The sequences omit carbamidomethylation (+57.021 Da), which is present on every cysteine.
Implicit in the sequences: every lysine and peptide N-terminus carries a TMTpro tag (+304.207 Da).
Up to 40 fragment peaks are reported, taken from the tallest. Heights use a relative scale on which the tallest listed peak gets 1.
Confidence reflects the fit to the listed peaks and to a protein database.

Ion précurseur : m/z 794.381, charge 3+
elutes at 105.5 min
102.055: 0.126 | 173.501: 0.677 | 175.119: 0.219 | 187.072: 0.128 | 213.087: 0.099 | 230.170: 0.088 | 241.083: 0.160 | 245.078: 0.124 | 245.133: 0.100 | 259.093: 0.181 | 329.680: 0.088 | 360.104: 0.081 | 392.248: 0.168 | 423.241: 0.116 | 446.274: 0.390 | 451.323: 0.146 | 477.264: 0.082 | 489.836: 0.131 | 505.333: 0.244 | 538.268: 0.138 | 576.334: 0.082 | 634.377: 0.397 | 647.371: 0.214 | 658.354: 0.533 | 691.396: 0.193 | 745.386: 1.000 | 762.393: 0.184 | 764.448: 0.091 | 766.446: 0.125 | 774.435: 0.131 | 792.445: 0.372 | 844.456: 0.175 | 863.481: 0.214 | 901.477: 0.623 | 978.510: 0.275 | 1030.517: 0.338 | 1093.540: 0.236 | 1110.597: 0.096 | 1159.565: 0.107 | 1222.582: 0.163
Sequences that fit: {"SIEGTADDEEEGVSPDSAIR": 0.99}
Monoisotopic mass: 2380.1202 Da | Explained intensity: 76% | Bond coverage: 16 of 19 | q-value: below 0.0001 | Observed mass: 2380.121 Da | Order not shown by the fragments: P15-D16, S17-I19
Ion assignments:
- 175.119: y_1
- 446.274: y_4
- 658.354: y_6
- 329.680: y_6++
- 745.386: y_7
- 844.456: y_8
- 901.477: y_9
- 1030.517: y_10
- 1159.565: y_11
- 392.248: b_1
- 505.333: b_2
- 634.377: b_3
- 691.396: b_4
- 792.445: b_5
- 863.481: b_6
- 978.510: b_7
- 1093.540: b_8
- 1222.582: b_9
- 774.435: b_5-H2O
- 764.448: a_5
- 187.072: int(EG)
- 213.087: int(PD)
- 241.083: int(EE-H2O)
- 245.078: int(DE)
- 259.093: int(EE)
- 360.104: int(DDE)
- 102.055: Imm-E

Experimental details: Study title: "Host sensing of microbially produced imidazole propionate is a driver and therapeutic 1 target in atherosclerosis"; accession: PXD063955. Source organism: Mus musculus. The proteins were cleaved with trypsin. Run on Orbitrap Fusion, fragmented with HCD.